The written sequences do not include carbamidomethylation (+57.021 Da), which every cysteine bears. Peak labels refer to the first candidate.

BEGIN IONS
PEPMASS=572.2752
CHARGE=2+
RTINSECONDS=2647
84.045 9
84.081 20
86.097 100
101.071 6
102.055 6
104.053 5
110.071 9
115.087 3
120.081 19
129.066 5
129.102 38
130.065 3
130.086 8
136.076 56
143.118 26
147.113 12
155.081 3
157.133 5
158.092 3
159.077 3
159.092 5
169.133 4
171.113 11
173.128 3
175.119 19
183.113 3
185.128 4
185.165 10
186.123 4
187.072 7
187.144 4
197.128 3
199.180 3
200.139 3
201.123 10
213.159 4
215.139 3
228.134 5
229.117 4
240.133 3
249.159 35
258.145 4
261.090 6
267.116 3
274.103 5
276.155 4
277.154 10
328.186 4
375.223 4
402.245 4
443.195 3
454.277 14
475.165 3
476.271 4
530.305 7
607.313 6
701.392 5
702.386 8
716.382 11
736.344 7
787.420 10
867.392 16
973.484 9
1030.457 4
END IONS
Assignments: immonium L/I (86.10), immonium Y (136.08), y1-H2O (129.10), a2 (249.16), immonium K-NH3 (84.08), y7 (867.39), y1 (147.11), int TV (201.12), b2 (277.15), immonium E-H2O (84.05), y1-NH3 (130.09), immonium E (102.06), y5 (607.31), int ME (261.09), immonium M (104.05), y2-H2O (258.15), y2 (276.16), y4 (476.27), y8 (1030.46), int VE (229.12), y3 (375.22), int TV-H2O (183.11), int TV-CO (173.13)
Putative peptide: LYMEMTVEK, probability 0.99
Modifications: none
Theoretical neutral mass: 1142.5352 Da
Share of listed intensity explained: 58%
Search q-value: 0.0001
Source protein: DNA-directed RNA polymerase subunit alpha (rpoA, Q2RFS6)
Measured neutral mass: 1142.536 Da
Residues whose order the peaks leave open: M3-E4
Likely interfering peptide: GLGEAWQQVR [z=2] - b2 (171.11), y1 (175.12), b3 (228.13), y3 (402.25), y4 (530.31), y5 (716.38), y6 (787.42), y8 (973.48)

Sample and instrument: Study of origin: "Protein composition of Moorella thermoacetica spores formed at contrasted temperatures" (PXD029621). Organism: Moorella thermoacetica ATCC 39073. Experimental condition: strain: ATCC 39073; material: spores; treatment: sporulation at 55 °C; medium: meat liver agar; extract: total spore protein extract. Digested with trypsin. Mass spectrometer Exactive Plus, fragmentation HCD.